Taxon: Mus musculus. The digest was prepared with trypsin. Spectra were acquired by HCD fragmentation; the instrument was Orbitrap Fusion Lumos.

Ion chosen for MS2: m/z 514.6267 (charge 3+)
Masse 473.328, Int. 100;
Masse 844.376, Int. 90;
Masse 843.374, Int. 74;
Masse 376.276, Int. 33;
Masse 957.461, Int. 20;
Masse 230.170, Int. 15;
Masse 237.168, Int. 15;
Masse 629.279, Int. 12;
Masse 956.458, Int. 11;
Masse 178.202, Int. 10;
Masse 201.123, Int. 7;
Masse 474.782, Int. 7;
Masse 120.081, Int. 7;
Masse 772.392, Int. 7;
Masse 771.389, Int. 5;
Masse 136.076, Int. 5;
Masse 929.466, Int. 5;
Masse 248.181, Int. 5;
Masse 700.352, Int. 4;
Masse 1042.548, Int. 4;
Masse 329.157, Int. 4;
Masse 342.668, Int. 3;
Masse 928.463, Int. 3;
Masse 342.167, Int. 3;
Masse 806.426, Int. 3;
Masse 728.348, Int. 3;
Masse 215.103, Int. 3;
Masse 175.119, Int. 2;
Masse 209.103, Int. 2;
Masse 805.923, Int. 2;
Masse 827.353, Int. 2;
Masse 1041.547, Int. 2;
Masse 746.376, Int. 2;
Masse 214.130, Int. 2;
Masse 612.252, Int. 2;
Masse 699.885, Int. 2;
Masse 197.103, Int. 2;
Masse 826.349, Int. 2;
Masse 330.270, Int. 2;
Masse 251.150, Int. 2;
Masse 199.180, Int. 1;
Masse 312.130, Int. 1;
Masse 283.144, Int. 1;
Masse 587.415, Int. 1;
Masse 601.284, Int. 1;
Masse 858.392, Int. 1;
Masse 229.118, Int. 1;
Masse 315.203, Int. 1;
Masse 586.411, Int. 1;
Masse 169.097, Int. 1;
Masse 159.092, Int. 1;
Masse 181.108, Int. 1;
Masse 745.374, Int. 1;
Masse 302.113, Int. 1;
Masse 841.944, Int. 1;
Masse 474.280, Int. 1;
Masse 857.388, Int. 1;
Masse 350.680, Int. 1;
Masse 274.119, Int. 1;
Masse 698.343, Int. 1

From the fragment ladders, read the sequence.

Precursor m/z 514.6267, charge 3+, neutral mass 1540.858 Da.

y series | from C-terminus | start H2O + H+ (19.018):
y1 376.276: +357.258 = K(+229.16)
y2 473.328: +97.052 = P
y3 586.411: +113.083 = L/I
From the final y ion to the whole peptide (MH+): 955.45 = a stretch of undetermined residues

We read the b series from the N-terminus, starting from a proton (1.007):
b2 214.130: +213.123 = a gap consistent with G + R, or N + V
b3 329.157: +115.027 = D
b5 629.279: +300.122 = a gap consistent with H + Y, or N + W
b6 728.348: +99.069 = V
b7 843.374: +115.026 = D
b8 956.458: +113.084 = L/I
Between the last b ion and the whole peptide (MH+ - H2O): 567.40 = a stretch of undetermined residues

These singly charged ions give only part of the sequence: (213.123 Da)D(300.122 Da)VDLLPK[TMT6plex]. L stands for leucine or isoleucine, which have the same mass.

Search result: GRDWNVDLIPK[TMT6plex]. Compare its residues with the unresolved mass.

213.123: GR, 213.123 by calculation
300.122: WN, 300.122 by calculation
Calculated mass 1540.856 Da; observed 1540.858 Da.

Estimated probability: 99%
Annotation: 159.092 [imm W]; 197.103 [b2-NH3]; 201.123 [int DL-CO]; 214.130 [b2]; 215.103 [int VD]; 229.118 [int DL]; 230.170 [tag ion]; 237.168 [y2++]; 274.119 [int DW-CO]; 302.113 [int DW]; 312.130 [b3-NH3]; 329.157 [b3]; 376.276 [y1]; 473.328 [y2]; 586.411 [y3]; 601.284 [a5]; 612.252 [b5-NH3]; 629.279 [b5]; 700.352 [a6]; 728.348 [b6]; 826.349 [b7-NH3]; 843.374 [b7]; 928.463 [a8]; 956.458 [b8]